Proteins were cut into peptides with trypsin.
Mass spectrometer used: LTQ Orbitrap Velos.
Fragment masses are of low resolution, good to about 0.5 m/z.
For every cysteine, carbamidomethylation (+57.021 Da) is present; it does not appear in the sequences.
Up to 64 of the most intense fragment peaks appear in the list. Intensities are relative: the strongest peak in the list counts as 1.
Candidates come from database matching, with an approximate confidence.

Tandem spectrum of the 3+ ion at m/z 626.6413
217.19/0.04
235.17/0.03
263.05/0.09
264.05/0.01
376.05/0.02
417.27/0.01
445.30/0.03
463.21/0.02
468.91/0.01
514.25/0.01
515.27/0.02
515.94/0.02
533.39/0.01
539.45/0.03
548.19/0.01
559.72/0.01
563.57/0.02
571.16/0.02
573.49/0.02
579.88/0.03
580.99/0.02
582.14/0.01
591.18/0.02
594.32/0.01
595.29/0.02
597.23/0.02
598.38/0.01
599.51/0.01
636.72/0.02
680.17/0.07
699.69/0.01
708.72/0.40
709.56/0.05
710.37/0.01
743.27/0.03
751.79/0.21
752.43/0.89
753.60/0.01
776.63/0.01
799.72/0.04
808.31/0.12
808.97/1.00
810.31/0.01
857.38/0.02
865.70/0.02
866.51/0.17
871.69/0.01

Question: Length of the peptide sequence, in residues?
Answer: It has 16 residues.

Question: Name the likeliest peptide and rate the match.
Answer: FDISGSLEGYMDFLKR
Est. probability: 0.99
Could also be: none

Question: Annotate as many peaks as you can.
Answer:
- 708.72: y12++
- 751.79: y13++
- 808.31: y14++
- 263.05: b2+
- 539.45: y14+++
- 235.17: a2+
- 579.88: y9++
- 463.21: b4+
- 376.05: b3+

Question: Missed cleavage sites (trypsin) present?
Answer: 1 in total, after K15.

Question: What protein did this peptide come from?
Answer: Apolipoprotein B (APOB, A0A8V0XV56), residues 3653 to 3668.

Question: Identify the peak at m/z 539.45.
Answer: It is y14+++ at m/z 539.45: the last 14 residues (ISGSLEGYMDFLKR), charge 3+.